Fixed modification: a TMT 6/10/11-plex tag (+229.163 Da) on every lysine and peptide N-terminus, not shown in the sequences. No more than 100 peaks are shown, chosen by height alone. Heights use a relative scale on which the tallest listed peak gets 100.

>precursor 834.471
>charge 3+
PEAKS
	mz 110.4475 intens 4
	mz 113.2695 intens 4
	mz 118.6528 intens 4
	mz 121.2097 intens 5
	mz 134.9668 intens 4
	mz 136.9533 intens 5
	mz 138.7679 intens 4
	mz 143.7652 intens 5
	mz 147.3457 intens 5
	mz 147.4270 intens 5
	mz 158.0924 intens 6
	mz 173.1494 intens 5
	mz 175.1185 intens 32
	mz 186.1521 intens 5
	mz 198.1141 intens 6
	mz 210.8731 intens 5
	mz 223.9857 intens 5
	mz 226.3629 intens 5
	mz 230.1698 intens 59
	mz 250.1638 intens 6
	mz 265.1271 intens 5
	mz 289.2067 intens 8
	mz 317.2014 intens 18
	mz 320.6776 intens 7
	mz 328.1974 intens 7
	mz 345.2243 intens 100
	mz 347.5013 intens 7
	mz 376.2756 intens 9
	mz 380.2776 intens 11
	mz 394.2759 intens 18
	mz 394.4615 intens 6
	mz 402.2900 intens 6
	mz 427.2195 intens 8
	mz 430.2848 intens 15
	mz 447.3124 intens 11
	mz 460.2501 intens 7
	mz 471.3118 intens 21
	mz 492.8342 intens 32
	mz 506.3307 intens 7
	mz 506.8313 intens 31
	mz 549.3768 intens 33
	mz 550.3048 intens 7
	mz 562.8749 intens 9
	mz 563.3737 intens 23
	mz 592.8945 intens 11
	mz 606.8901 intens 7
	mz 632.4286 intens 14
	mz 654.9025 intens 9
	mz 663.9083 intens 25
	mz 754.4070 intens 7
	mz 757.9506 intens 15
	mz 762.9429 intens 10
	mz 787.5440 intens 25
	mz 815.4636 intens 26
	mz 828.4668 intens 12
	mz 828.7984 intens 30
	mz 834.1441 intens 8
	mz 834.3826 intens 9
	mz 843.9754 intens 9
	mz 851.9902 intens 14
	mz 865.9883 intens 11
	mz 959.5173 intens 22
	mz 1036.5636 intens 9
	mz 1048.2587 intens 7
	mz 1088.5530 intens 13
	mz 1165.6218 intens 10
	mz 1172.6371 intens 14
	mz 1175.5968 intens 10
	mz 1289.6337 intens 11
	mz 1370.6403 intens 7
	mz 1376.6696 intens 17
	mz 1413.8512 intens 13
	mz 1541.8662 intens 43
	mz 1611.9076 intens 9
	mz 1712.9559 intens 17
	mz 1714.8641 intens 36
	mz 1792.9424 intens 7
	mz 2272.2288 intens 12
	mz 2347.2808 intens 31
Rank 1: SLKPGALSNSESTPTIDGLR
Match probability: 99%
Alternatives: none found
Molecular formula: C102[13C]8H187N27[15N]2O36; Share of listed intensity explained: 61%; Cleavages seen: 15 of 19; Measured neutral mass: 2500.391 Da
Assigned peaks:
158.0924  y1-17
175.1185  y1
230.1698  cleaved tag
289.2067  a1
317.2014  b1
328.1974  y3-17
345.2243  y3
394.2759  b3^2
402.2900  a2
427.2195  internal PTID
430.2848  b2
460.2501  y4
471.3118  b5^2
506.8313  b6^2
563.3737  b7^2
606.8901  b8^2
654.9025  b9-18^2
663.9083  b9^2
754.4070  y7-17
762.9429  b11-18^2
787.5440  b3
815.4636  b12^2
828.4668  p-18^3
828.7984  p-17^3
865.9883  b13^2
959.5173  y9
1036.5636  y18^2
1088.5530  y10
1175.5968  y11
1289.6337  y12
1376.6696  y13
1413.8512  b10
1611.9076  b12-18
1712.9559  b13-18
1714.8641  y17

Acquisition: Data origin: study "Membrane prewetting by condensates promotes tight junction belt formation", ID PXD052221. Organism(s): Canis lupus familiaris. Digestion: trypsin. Recorded on Orbitrap Fusion Lumos.